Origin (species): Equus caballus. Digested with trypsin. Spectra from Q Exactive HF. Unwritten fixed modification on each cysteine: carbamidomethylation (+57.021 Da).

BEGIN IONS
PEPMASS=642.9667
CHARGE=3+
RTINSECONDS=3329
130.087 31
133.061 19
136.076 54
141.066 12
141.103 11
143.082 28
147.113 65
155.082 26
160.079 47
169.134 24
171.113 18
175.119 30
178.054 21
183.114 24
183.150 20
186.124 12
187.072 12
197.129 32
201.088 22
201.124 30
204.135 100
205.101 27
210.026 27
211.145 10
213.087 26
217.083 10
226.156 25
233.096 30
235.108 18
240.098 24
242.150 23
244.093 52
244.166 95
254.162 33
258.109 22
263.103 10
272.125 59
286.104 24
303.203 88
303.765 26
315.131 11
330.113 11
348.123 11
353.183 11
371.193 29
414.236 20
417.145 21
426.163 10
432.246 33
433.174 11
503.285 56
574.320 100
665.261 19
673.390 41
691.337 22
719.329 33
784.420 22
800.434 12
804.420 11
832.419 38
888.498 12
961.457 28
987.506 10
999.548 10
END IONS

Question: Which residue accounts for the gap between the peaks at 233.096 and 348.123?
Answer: The peaks are 115.027 apart, matching aspartate (D) with residue mass 115.027.

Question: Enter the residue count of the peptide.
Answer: The peptide has 18 residues.

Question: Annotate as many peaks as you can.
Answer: 147.113 (y1), 204.135 (y2), 303.203 (y3), 432.246 (y4), 503.285 (y5), 574.320 (y6), 673.390 (y7), 987.506 (y10), 233.096 (b2), 348.123 (b3), 130.087 (y1-NH3), 186.124 (y2-H2O), 414.236 (y4-H2O), 784.420 (y8-NH3), 330.113 (b3-H2O), 417.145 (b4-H2O), 665.261 (b6-H2O), 205.101 (a2), 242.150 (internal VAA), 272.125 (internal AAE), 315.131 (internal QAD), 371.193 (internal VAAE)

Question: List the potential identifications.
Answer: MTDSFTEQADQVAAEVGK
Conf.: 99%

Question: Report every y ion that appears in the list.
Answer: y1, y2, y3, y4, y5, y6, y7 and y10.

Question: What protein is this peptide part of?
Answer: Dihydropteridine reductase (QDPR, A0A9L0RPX9), residues 54 to 71.